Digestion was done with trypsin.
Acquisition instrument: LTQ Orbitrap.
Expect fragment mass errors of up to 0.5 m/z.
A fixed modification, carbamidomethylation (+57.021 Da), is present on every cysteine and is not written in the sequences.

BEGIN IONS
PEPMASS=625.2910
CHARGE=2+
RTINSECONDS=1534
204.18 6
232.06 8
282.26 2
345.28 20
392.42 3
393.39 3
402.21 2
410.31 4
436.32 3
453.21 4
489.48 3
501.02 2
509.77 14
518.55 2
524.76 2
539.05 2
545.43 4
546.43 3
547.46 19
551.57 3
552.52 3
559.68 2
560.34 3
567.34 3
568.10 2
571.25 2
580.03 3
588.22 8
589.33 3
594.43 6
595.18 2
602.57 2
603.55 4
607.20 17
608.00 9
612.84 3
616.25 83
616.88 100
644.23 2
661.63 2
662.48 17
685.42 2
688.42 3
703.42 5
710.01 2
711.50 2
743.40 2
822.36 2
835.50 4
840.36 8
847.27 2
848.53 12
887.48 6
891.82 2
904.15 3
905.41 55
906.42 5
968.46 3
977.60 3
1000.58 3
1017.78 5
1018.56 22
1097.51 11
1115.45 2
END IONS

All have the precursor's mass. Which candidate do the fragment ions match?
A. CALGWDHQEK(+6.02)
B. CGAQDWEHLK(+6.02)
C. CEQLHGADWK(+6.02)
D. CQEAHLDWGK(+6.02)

Answer A: CALGWDHQEK(+6.02). Ion matches (b and y): 18 for A, 3 for B, 2 for C and 3 for D.

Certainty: 0.99
Peak annotations:
| m/z | ion |
|---|---|
| 204.18 | a2 |
| 232.06 | b2 |
| 282.26 | y2 |
| 345.28 | b3 |
| 402.21 | b4 |
| 410.31 | y3 |
| 509.77 | y8^2 |
| 545.43 | y9^2 |
| 547.46 | y4 |
| 560.34 | a5 |
| 588.22 | b5 |
| 589.33 | b5 13C |
| 616.25 | precursor-H2O^2 |
| 662.48 | y5 |
| 685.42 | b6-H2O |
| 703.42 | b6 |
| 822.36 | b7-H2O |
| 840.36 | b7 |
| 848.53 | y6 |
| 887.48 | y7-H2O |
| 905.41 | y7 |
| 906.42 | y7 13C |
| 968.46 | b8 |
| 1000.58 | y8-H2O |
| 1018.56 | y8 |
| 1097.51 | b9 |